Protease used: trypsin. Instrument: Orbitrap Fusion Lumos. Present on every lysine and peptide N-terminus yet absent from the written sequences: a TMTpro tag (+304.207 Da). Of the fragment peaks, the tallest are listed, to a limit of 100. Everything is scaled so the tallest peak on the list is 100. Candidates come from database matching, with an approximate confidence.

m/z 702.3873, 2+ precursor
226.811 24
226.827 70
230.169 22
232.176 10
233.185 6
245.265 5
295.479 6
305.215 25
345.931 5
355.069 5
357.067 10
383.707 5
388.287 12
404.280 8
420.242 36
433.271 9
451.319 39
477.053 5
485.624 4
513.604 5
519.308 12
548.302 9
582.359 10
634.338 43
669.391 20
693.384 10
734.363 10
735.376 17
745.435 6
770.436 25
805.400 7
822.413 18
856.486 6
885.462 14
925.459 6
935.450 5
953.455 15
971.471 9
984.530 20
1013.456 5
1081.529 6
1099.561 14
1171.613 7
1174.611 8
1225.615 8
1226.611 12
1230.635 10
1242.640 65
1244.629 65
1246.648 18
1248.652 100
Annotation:
451.319: y1
582.359: y2
669.391: y3
770.436: y4
885.462: y5
984.530: y6
420.242: b1
519.308: b2
634.338: b3
735.376: b4
822.413: b5
953.455: b6
935.450: b6-H2O
925.459: a6
693.384: prec-H2O++
305.215: tag ion
Suggested sequence: DVDTSMK
Confidence in the match: 99%
Next best: none close
Modified residues: only the fixed ones | Chemical formula: C47[13C]14H104N10[15N]4O20S | Calculated monoisotopic mass: 1402.7623 Da | Share of listed intensity explained: 36% | Backbone bonds with an ion: 6 of 6 | Residues whose order the peaks leave open: none